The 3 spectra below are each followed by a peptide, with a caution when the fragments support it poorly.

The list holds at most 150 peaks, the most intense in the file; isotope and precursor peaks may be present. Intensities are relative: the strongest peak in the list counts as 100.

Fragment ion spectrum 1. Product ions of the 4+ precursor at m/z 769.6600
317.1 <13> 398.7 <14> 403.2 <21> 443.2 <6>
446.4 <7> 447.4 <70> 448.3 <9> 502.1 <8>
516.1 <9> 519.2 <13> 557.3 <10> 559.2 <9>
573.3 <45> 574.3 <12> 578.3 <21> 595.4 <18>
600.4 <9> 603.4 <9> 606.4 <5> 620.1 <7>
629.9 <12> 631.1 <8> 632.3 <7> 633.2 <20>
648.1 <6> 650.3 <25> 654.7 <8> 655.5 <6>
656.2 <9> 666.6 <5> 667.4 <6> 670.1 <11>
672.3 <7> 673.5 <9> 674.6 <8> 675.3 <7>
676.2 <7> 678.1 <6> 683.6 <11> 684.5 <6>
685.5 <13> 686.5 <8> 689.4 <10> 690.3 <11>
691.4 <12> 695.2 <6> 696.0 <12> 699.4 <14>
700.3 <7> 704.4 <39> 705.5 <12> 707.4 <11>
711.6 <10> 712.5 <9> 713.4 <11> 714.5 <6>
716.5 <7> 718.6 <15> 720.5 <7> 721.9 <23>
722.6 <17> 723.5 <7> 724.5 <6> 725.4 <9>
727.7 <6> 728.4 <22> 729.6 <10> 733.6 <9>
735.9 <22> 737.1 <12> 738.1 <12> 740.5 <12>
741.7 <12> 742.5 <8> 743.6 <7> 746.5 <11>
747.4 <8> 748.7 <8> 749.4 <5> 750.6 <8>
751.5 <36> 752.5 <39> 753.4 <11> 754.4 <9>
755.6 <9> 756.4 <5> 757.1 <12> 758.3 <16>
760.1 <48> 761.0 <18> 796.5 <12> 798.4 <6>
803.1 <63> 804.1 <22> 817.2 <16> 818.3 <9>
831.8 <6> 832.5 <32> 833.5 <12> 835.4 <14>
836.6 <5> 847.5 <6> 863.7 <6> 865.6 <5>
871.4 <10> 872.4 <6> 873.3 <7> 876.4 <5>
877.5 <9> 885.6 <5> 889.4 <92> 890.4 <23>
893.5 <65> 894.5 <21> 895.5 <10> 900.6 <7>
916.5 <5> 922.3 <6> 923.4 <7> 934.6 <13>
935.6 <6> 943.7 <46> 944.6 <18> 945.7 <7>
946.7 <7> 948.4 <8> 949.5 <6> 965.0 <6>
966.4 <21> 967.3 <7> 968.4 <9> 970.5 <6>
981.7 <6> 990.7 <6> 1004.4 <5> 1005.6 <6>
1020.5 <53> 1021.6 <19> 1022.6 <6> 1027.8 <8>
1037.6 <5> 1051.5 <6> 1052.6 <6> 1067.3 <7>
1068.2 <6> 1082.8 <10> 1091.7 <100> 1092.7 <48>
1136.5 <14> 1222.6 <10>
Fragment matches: 446.4 y4, 447.4 y9^2+, 578.3 b11^2+, 600.4 b5 or b17^3+, 699.4 y7, 700.3 y7 isotope, 713.4 b6, 714.5 b6 isotope, 735.9 y15^2+, 796.5 y8, 803.1 b15^2+, 893.5 y9, 894.5 y9 isotope, 943.7 b18^2+, 1027.8 b20^2+, 1037.6 y21^2+, 1091.7 b21^2+
Match: VSHYIINSSGPRPPVPPSPAQPPPGVSPSR at M+1
Match confidence: very likely, 85%
Elemental formula: C138H216N40O40
Intensity explained: 23%
Measured neutral mass: 3074.611 Da (M+1 peak)

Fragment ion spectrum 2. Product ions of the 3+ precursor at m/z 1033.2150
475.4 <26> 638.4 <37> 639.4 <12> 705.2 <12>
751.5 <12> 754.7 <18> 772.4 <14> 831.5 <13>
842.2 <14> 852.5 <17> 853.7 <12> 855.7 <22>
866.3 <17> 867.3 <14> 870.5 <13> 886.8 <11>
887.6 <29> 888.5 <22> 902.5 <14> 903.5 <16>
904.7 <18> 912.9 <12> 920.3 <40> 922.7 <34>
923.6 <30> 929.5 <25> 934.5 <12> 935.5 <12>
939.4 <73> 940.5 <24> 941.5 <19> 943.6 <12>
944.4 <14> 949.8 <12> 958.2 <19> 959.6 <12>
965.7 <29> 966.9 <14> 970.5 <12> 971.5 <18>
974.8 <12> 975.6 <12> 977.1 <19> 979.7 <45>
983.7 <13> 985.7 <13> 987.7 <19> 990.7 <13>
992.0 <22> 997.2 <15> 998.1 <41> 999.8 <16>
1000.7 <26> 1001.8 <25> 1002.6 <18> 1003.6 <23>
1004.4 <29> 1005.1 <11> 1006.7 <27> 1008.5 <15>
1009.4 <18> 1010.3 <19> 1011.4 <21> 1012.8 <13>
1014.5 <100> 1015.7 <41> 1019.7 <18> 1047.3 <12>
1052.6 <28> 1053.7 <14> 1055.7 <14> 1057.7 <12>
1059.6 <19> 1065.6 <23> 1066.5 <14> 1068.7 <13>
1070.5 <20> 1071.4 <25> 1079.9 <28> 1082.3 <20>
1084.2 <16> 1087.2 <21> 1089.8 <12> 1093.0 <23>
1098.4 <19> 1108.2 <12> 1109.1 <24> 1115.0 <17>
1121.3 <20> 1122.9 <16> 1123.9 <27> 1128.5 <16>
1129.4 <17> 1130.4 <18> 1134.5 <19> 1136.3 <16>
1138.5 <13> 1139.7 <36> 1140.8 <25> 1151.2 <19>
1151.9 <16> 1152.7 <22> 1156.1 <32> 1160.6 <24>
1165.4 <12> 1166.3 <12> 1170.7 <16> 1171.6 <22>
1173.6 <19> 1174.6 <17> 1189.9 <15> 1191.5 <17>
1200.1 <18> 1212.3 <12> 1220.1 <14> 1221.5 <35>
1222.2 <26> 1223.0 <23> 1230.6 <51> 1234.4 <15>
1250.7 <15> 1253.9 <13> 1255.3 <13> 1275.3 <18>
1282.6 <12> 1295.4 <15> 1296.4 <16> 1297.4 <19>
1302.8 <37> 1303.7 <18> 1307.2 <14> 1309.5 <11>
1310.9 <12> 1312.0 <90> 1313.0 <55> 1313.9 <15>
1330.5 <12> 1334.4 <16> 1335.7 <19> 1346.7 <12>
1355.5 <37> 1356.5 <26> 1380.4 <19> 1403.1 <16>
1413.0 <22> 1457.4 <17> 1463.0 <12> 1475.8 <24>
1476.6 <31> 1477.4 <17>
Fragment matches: 475.4 y4, 638.4 y5, 639.4 y5 isotope, 751.5 y6, 852.5 y7, 887.6 b17^2+, 922.7 b18^2+, 939.4 y8, 940.5 y8 isotope, 958.2 y17^2+, 979.7 b19^2+, 1014.5 b10, 1015.7 b10 isotope, 1052.6 y9, 1053.7 y9 isotope, 1139.7 y10, 1140.8 y10 isotope, 1173.6 b23^2+, 1230.6 b24^2+, 1312.0 b25^2+, 1355.5 b26^2+, 1475.8 b28^2+
Match: LHAGPEPQALPAFSDLEALSLSTLYSLQK at M+1
Match confidence: very likely, 85%
Elemental formula: C141H222N34O44
Intensity explained: 25%
Measured neutral mass: 3096.623 Da (M+1 peak)

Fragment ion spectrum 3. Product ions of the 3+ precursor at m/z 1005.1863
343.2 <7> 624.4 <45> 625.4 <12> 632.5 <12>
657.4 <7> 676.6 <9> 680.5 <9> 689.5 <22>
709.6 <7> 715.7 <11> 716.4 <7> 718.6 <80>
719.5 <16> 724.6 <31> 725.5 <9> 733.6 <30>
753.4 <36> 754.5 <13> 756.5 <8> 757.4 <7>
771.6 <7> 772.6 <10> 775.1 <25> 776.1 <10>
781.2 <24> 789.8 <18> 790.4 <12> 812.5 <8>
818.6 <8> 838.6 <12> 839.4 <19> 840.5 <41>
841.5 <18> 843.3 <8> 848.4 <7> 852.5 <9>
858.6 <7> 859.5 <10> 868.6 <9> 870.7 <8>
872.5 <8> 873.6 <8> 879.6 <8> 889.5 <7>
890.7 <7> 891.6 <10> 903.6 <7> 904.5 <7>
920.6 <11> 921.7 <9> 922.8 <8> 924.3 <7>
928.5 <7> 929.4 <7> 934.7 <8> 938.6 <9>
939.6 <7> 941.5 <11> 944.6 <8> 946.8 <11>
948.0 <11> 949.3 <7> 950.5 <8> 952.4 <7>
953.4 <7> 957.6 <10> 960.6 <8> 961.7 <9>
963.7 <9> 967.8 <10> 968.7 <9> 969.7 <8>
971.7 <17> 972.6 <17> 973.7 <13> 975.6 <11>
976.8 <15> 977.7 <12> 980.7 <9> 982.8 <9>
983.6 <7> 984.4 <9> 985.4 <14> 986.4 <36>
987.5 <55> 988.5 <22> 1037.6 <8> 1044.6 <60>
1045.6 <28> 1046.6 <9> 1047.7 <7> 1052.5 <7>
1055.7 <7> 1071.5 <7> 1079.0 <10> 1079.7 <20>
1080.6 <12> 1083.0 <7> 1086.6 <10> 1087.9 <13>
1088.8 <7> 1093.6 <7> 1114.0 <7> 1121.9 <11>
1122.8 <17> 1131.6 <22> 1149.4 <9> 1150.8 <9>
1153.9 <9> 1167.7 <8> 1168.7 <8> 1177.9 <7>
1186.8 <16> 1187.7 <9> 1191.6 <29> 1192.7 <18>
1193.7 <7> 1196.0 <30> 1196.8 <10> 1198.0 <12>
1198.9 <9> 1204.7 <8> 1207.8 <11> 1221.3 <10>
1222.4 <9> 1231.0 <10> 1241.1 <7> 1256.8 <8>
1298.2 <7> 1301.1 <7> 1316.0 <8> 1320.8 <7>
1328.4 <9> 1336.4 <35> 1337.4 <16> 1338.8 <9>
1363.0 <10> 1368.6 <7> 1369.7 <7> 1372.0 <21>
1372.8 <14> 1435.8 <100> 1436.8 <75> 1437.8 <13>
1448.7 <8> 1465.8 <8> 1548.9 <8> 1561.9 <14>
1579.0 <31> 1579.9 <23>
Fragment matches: 343.2 y3, 624.4 y6, 625.4 y6 isotope, 718.6 y13^2+, 724.6 b13-H2O^2+, 733.6 b13^2+, 753.4 y7, 754.5 y7 isotope, 775.1 y14^2+, 838.6 b15^2+, 840.5 y8, 841.5 y8 isotope, 889.5 b8-H2O, 980.7 y18^2+, 987.5 y9, 988.5 y9 isotope, 1044.6 y10, 1045.6 y10 isotope, 1087.9 b19^2+, 1167.7 b10, 1191.6 y11, 1192.7 y11 isotope, 1336.4 b24^2+, 1338.8 y12, 1435.8 y13, 1436.8 y13 isotope, 1465.8 b13, 1548.9 y14, 1579.0 b14, 1579.9 b14 isotope
Match: QLDSYKN(deam)GFLNLALPFFGFSEPLAAPR
Match confidence: likely, 65%
Alternatives: Q(deam)LDSYKNGFLNLALPFFGFSEPLAAPR - long shot, 15%
The site of the modification is ambiguous.
Measured neutral mass: 3012.537 Da

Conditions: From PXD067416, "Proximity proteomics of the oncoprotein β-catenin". The sample derives from Homo sapiens. Cleavage enzyme: trypsin. Instrument = LTQ Orbitrap Velos; fragmentation = CID. Fragment masses are of low resolution, good to about 0.5 m/z.